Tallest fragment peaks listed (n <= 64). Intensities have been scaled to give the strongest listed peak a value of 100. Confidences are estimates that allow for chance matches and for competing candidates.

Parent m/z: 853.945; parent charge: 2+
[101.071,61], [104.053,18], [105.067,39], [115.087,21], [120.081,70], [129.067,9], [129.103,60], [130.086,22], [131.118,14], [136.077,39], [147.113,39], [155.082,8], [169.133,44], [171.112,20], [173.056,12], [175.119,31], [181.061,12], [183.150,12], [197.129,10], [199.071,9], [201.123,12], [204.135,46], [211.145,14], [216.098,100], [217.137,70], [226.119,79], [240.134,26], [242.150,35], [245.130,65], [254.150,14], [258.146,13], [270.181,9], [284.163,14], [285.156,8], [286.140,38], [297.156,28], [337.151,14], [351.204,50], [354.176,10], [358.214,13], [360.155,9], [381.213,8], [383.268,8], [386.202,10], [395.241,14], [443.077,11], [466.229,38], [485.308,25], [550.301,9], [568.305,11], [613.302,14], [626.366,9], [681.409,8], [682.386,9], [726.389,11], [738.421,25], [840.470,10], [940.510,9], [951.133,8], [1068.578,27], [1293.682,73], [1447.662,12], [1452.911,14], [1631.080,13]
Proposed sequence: GDIQPQAGTLLFDFGK
Est. probability: 0.99
Not ruled out: n/a
Matched intensity: 39%; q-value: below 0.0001; Protein: ATP-binding/permease protein CydD (cydD, A0A0B7GWL7); Position in protein: 397-412; Neutral mass: 1705.875 Da
Ions assigned: 101.07 is Q immonium; 120.08 is F immonium; 129.10 is y1-H2O; 130.09 is y1-NH3; 147.11 is y1; 173.06 is b2; 204.14 is y2; 258.15 is a3; 286.14 is b3; 297.16 is int. PQA; 351.20 is y3; 354.18 is int. QPQ; 466.23 is y4; 613.30 is y5; 726.39 is y6; 940.51 is y8; 1068.58 is y10; 1293.68 is y12

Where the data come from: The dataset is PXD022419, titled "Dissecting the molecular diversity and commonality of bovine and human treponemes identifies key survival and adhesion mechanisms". Conditions of this sample: material: cell pellet. The sample was digested using trypsin. The instrument was Q Exactive.